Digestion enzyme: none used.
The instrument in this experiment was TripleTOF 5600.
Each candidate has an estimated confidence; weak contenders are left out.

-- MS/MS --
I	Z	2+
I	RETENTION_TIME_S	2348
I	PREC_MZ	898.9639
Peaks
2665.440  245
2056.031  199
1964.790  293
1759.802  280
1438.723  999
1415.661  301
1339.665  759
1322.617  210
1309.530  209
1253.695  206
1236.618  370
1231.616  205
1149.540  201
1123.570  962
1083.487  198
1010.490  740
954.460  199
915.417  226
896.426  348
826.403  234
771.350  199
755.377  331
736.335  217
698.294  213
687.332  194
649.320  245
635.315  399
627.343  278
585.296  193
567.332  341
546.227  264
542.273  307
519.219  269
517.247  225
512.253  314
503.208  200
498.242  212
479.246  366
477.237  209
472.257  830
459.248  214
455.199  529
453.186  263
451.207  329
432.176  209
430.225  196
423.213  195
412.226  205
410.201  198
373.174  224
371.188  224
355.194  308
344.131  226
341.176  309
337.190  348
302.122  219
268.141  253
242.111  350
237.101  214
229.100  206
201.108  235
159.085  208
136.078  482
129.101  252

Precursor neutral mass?
Result 1795.913 Da; calc: (m/z − 1.00728) × 2.

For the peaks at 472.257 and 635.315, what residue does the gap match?
The match is tyrosine (Y): gap 163.058, residue mass 163.063.

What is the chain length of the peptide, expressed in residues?
It contains 16 residues.

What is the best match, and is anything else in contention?
  TASVVCLLNNFYPREA, confident

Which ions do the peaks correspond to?
1438.72 [y12], 1123.57 [y9], 472.26 [y4], 1339.67 [y11], 1010.49 [y8], 136.08 [imm(Y)], 635.32 [y5], 1236.62 [y10], 242.11 [b3-H2O], 896.43 [y7], 341.18 [b4-H2O], 1322.62 [y11-NH3]